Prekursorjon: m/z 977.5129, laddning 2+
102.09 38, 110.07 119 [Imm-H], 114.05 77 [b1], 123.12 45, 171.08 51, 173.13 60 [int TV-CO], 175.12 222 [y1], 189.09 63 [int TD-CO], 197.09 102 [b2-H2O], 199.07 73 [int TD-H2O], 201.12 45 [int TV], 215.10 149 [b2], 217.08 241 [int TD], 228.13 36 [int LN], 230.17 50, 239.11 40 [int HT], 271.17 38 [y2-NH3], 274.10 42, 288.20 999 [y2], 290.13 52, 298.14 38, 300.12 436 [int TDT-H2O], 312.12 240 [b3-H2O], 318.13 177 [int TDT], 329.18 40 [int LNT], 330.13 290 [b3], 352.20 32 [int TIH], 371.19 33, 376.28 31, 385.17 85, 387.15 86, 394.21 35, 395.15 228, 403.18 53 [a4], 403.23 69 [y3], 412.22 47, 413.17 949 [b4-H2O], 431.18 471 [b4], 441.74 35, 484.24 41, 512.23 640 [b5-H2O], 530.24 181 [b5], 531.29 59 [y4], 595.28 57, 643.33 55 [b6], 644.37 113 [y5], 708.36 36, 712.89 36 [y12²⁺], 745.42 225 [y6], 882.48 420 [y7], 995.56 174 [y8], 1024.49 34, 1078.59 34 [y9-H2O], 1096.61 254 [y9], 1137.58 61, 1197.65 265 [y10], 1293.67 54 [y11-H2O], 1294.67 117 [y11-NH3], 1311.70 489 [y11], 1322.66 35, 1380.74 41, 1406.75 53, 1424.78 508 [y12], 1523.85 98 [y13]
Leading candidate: [Acetyl]-ATDTVLNTTIHTLQDLR, very high, 99%
Modified residues: acetylation on the N-terminus
Elemental formula: C83H140N24O30
Monoisotopic mass: 1953.0167 Da
Share of listed intensity explained: 87%
Cleavages seen: 16 of 16
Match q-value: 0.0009
Residues the ladder does not order: none

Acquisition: Organism: Nematostella vectensis. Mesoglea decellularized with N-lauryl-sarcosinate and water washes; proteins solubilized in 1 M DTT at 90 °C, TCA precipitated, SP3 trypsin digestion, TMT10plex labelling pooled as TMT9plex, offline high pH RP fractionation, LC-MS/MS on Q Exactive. Sample conditions: material: decellularized mesoglea (extracellular matrix). The proteins underwent trypsin digestion. Data acquired on Q Exactive.